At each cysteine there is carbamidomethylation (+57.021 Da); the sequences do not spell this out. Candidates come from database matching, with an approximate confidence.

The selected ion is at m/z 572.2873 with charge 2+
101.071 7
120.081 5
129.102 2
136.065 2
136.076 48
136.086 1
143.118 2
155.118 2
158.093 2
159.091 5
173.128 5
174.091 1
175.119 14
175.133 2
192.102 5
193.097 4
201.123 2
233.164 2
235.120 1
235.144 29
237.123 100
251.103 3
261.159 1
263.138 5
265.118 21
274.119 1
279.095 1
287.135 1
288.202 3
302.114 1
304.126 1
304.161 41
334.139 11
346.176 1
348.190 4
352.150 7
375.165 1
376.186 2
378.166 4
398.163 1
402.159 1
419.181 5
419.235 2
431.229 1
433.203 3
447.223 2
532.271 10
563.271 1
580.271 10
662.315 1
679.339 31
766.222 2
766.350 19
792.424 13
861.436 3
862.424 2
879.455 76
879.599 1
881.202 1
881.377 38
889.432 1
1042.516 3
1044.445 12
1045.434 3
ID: TYSLFLDER (confidence 0.99)
Chemical formula: C52H78N12O17 | Monoisotopic mass: 1142.5608 Da | Cleavages seen: 7 of 8 | Order not fixed by the main ion series: L6-D7
Assigned peaks: 120.08 Imm-F, 136.08 Imm-Y, 158.09 y(1)-17, 173.13 SL-28 internal, 175.12 y(1), 201.12 SL internal, 233.16 LF-28 internal, 237.12 a(2), 251.10 YS internal, 261.16 LF internal, 265.12 b(2), 287.14 y(2)-17, 304.16 y(2), 334.14 b(3)-18, 348.19 SLF internal, 352.15 b(3), 376.19 FLD internal, 402.16 y(3)-17, 431.23 y(7)-18^2, 447.22 b(4)-18, 532.27 y(4), 662.32 y(5)-17, 679.34 y(5), 792.42 y(6), 862.42 y(7)-17, 879.46 y(7), 1042.52 y(8)
Likely interfering peptide: VYDWFEER/2 at m/z 572.26, with 263.14 b(2), 378.17 b(3), 433.20 y(3), 580.27 y(4), 766.35 y(5), 881.38 y(6), 1044.45 y(7)

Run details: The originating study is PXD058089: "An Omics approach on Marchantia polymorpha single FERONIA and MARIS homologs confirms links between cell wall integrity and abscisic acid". In terms of species, the sample is from Marchantia polymorpha. Sample conditions: run type: fraction series; material: thallus with rhizoids; pooled conditions: Tak-1, Tak-2, Mpfer-1, Mpmri-1; extract: strong cation exchange fractionation; fraction: SCX fraction 8. Proteolysis: trypsin. Run on Q Exactive Plus, fragmented with HCD.